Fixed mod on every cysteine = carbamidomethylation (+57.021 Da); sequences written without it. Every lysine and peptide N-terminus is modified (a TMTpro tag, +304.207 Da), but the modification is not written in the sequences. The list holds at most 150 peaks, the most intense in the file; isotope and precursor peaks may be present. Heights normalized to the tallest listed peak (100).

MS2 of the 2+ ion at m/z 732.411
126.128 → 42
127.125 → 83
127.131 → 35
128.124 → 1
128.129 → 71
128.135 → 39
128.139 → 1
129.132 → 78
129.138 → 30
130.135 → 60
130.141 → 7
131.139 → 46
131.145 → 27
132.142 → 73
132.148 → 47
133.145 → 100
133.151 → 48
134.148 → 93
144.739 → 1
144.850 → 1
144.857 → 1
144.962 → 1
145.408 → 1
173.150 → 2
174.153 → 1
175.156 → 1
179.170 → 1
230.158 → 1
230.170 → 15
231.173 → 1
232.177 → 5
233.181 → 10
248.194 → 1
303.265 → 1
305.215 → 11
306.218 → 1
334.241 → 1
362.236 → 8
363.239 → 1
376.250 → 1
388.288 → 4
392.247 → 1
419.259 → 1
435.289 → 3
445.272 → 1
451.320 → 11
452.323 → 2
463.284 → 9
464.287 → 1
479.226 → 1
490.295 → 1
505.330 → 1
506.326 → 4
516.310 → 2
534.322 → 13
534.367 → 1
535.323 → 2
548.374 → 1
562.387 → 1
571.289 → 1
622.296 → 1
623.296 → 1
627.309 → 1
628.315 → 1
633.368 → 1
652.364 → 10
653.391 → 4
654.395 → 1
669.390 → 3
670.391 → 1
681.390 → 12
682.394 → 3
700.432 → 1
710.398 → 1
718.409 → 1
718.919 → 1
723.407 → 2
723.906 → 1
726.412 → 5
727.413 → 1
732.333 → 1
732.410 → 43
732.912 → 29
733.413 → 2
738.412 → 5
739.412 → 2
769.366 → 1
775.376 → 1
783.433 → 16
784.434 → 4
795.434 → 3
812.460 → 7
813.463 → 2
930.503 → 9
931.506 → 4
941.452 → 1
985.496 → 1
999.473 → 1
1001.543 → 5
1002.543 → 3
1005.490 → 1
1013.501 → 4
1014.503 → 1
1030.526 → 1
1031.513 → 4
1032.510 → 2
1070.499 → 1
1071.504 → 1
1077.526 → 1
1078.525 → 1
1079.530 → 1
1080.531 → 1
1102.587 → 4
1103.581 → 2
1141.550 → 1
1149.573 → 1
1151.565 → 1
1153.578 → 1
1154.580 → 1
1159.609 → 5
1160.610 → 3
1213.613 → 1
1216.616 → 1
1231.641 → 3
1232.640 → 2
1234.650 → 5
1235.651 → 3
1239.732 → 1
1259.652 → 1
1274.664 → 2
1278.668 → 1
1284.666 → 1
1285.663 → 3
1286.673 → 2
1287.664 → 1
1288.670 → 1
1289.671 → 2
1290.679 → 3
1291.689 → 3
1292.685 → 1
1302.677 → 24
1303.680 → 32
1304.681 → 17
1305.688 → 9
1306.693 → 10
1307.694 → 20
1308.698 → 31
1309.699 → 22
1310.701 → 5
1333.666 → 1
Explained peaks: y1 +K = 451.320; y2 +W[+31.9898] = 669.390; y3 +G = 726.412; y4 +G = 783.433; y5 +F = 930.503; y6 +A = 1001.543; y7 +T = 1102.587; b1 +G = 362.236; b2 +T = 463.284; b3 +A = 534.322; b4 +F = 681.390; b5 +G = 738.412; b6 +G = 795.434; b7 +W[+31.9898] = 1013.501; y2-NH3 = 652.364; b2-H2O = 445.272; b3-H2O = 516.310; a1 = 334.241; a2 = 435.289; a3 = 506.326; a4 = 653.391; parent-H2O^2+ = 723.407; parent^2+ = 732.410; intact tag = 305.215; reporter = 126.128; reporter = 127.125; reporter = 127.131; reporter = 128.124; reporter = 128.129; reporter = 128.135; reporter = 128.139; reporter = 129.132; reporter = 129.138; reporter = 130.135; reporter = 130.141; reporter = 131.139; reporter = 131.145; reporter = 132.142; reporter = 132.148; reporter = 133.145; reporter = 133.151; reporter = 134.148; intact tag iso1 = 306.218; b1 iso1 = 363.239; y1 iso1 = 452.323; b2 iso1 = 464.287; b3 iso1 = 535.323; a4 iso1 = 654.395; y2 iso1 = 670.391; b4 iso1 = 682.394; parent-H2O^2+ iso1 = 723.906; y3 iso1 = 727.413; parent^2+ iso1 = 732.912; parent^2+ iso2 = 733.413; b5 iso1 = 739.412; y4 iso1 = 784.434; y5 iso1 = 931.506; y6 iso1 = 1002.543; b7 iso1 = 1014.503; y7 iso1 = 1103.581
Shortlist: {"GTAFGGW[+31.9898]K": "90%"}
Theoretical neutral mass: 1462.8066 Da; Matched intensity: 79%; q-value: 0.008; Observed mass: 1462.807 Da; Order not fixed by the main ion series: none

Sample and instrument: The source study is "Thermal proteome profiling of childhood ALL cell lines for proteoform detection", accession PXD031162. Sample: Homo sapiens. Conditions of this sample: material: cells; health: childhood B cell precursor acute lymphoblastic leukemia; extract: soluble protein after heat treatment; fraction: 57. Digestion enzyme: trypsin. The instrument in this experiment was Q Exactive HF; ions were fragmented by HCD.